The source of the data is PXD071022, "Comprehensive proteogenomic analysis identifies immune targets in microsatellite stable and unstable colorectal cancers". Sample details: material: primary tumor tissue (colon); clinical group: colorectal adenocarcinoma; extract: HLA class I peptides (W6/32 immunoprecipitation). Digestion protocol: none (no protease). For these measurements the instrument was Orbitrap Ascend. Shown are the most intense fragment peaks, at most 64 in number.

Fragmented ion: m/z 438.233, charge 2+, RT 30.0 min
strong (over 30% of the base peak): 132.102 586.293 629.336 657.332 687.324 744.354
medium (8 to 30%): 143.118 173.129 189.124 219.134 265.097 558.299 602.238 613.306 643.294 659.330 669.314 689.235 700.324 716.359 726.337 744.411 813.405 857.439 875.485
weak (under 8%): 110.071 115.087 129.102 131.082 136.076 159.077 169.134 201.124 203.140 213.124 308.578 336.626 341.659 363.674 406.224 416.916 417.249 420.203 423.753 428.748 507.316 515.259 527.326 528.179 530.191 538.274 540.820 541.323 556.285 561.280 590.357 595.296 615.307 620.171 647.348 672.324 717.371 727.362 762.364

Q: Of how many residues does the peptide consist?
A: Peptide length = 9 residues.

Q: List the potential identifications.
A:
1) SAREAAASL	0.99

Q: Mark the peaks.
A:
132.102  y1
219.134  y2
159.077  b2
515.259  b5
586.293  b6
657.332  b7
201.124  y2-18
131.082  a2
558.299  a6
629.336  a7

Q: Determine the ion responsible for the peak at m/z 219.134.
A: At m/z 219.134 the ion is y2, which denotes the last 2 residues (SL), charge 1+.

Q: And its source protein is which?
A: SUN domain-containing protein 2 (SUN2, Q9UH99), residues 503 to 511.

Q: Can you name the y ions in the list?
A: y1 and y2.